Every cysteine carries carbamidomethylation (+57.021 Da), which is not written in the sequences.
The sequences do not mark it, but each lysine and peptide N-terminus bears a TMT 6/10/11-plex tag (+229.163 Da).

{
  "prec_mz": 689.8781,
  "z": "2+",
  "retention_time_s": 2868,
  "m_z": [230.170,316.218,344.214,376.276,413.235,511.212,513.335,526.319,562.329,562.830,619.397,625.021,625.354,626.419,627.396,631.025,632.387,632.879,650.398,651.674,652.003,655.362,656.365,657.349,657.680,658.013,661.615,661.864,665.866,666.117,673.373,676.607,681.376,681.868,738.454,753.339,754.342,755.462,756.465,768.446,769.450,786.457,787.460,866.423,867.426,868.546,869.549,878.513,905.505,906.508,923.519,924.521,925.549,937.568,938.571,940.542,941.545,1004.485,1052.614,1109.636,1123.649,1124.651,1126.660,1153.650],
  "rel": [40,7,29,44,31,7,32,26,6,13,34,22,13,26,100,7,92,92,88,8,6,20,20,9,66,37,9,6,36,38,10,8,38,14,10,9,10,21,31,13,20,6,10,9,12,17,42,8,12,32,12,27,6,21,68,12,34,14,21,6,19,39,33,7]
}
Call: NS[Phospho]IELHK
Reliability: 95%
Mods: phosphorylation on S2 | Elemental formula: C52[13C]8H102N13[15N]2O19P | Precursor mass error: -0.5 ppm | Matched intensity: 22% | Backbone bonds with an ion: 6 of 6 | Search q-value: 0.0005 | Observed mass: 1377.742 Da
Fragment assignments: {"y1": 376.276, "intact tag": 230.170, "y2": 513.335, "b2-H3PO4": 413.235, "b1": 344.214, "y3": 626.419, "b3-H3PO4": 526.319, "y4": 755.462, "y6-H3PO4": 937.568, "b4-H3PO4": 655.362, "y5": 868.546, "b5-H3PO4": 768.446, "b6-H3PO4": 905.505, "b4": 753.339, "b5": 866.423, "a1": 316.218, "b2": 511.212}

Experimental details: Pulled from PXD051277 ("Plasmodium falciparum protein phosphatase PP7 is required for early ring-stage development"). The sample comes from Plasmodium falciparum 3D7. Conditions of this sample: strain: 3D7 DiCre PP7-HA:loxP; material: schizonts (saponin-lysed parasite pellet); medium: RPMI 1640 with Albumax II in human erythrocytes; extract: SMOAC phosphopeptide enrichment, basic reversed-phase fractionation; tmt channels: vehicle (DMSO) vs rapamycin-induced PP7 disruption, 5 each; fraction: fraction 4. Digest: trypsin. The peptide ions were fragmented by CID; the mass spectrometer was Orbitrap Eclipse.